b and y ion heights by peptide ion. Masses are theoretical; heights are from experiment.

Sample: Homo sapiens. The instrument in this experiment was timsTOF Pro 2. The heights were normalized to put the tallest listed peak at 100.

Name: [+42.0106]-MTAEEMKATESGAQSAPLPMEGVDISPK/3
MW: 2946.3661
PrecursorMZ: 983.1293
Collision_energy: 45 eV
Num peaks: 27
331.198 23 y3
346.143 25 b3
432.186 43 b7²⁺
444.282 59 y4
467.704 99 b8²⁺
475.186 25 b4
518.228 22 b9²⁺
536.771 65 y10²⁺
559.309 58 y5
582.749 100 b10²⁺
593.313 47 y11²⁺
604.228 92 b5
641.839 90 y12²⁺
677.358 68 y13²⁺
715.398 10 y7
735.269 11 b6
797.840 10 b15²⁺
844.441 36 y8
934.401 26 b8
1007.494 60 y20²⁺
1035.448 10 b9
1072.534 48 y10
1145.505 22 b22²⁺
1164.491 24 b10
1282.671 38 y12
1353.708 10 y13
1665.709 21 b16

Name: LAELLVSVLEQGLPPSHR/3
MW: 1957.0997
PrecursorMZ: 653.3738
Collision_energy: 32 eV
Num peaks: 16
297.161 27 y5²⁺
314.171 10 b3
427.255 41 b4
446.243 31 y8²⁺
496.263 11 y4
540.339 4 b5
593.315 100 y5
706.399 5 y6
726.440 10 b7
763.421 17 y7
822.975 5 y15²⁺
891.480 9 y8
923.015 15 y17²⁺
1020.522 24 y9
1133.606 13 y10
1319.707 9 y12

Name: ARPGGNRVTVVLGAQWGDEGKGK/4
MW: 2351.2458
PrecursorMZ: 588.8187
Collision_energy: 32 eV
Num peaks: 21
332.229 20 y3
345.674 14 y7²⁺
389.251 33 y4
504.789 82 b10²⁺
518.293 34 y5
553.284 24 b6
554.323 100 b11²⁺
610.865 18 b12²⁺
633.320 19 y6
639.375 92 b13²⁺
674.894 38 b14²⁺
690.342 44 y7
738.923 35 b15²⁺
808.454 16 b8
876.421 36 y8
909.501 10 b9
917.987 4 b18²⁺
957.513 8 y18²⁺
1004.480 8 y9
1075.517 11 y10
1132.538 11 y11

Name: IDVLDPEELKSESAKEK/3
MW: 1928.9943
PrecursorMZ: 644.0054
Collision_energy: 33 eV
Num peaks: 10
404.250 20 y3
687.859 100 y12²⁺
745.373 23 y13²⁺
778.394 11 y7
801.915 10 y14²⁺
851.449 36 y15²⁺
908.962 54 y16²⁺
1148.616 36 y10
1374.711 25 y12
1489.738 11 y13

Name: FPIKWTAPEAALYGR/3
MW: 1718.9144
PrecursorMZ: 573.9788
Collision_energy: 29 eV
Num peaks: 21
358.213 15 b3
387.221 72 b6²⁺
395.204 35 y3
438.732 43 y8²⁺
471.266 11 b8²⁺
474.251 49 y9²⁺
486.307 21 b4
508.288 100 y4
535.787 29 b9²⁺
571.306 5 b10²⁺
579.325 45 y5
650.362 64 y6
672.387 29 b5
779.405 45 y7
844.472 23 b7
876.457 13 y8
947.495 28 y9
1048.542 24 y10
1141.604 5 b10
1212.641 11 b11
1234.621 15 y11

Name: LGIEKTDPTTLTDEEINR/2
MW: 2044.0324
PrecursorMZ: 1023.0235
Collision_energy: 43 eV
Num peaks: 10
402.246 100 y3
642.382 40 b6
660.331 21 y5
757.409 81 b7
876.406 36 y7
1169.641 19 b11
1191.585 19 y10
1288.638 43 y11
1385.716 19 b13
1504.713 41 y13

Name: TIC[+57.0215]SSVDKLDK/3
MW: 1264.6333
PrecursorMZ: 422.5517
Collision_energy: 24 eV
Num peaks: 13
262.140 45 y2
375.170 35 b3
375.224 39 y3
402.727 79 y7²⁺
446.243 30 y8²⁺
503.319 43 y4
526.258 69 y9²⁺
582.800 35 y10²⁺
618.346 52 y5
717.414 67 y6
804.446 100 y7
891.478 27 y8
1051.509 25 y9

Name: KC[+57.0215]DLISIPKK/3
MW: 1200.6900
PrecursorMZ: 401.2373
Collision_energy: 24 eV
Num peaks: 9
275.208 87 y2
289.133 51 b2
372.261 100 y3
404.160 21 b3
517.244 77 b4
528.299 21 b9²⁺
572.377 72 y5
630.328 18 b5
717.360 46 b6

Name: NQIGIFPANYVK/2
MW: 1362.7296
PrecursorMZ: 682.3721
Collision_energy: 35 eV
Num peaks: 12
243.109 48 b2
356.193 100 b3
409.245 31 y3
413.214 51 b4
523.287 12 y4
526.298 34 b5
594.325 13 y5
691.377 92 y6
838.446 26 y7
951.530 49 y8
1008.551 35 y9
1121.635 86 y10

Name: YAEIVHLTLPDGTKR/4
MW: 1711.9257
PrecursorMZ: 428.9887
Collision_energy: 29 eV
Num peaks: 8
364.150 89 b3
404.262 61 y3
461.283 95 y4
576.303 74 b5
576.310 98 y5
673.363 44 y6
675.399 100 y12²⁺
786.447 49 y7

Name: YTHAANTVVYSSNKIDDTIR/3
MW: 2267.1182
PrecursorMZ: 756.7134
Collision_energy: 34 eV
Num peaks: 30
288.203 55 y2
402.177 68 b3
429.709 26 b8²⁺
473.214 100 b4
479.243 58 b9²⁺
487.767 23 y8²⁺
504.278 64 y4
531.283 29 y9²⁺
544.251 68 b5
560.775 56 b10²⁺
574.799 44 y10²⁺
604.291 67 b11²⁺
619.305 27 y5
656.331 26 y11²⁺
732.389 69 y6
755.399 27 y13²⁺
759.342 10 b7
858.410 11 b8
860.484 83 y7
862.944 56 y15²⁺
898.463 55 y16²⁺
933.981 55 y17²⁺
940.445 37 b17²⁺
957.479 58 b9
974.527 11 y8
1002.511 34 y18²⁺
1061.559 22 y9
1148.591 50 y10
1311.654 20 y11
1410.722 31 y12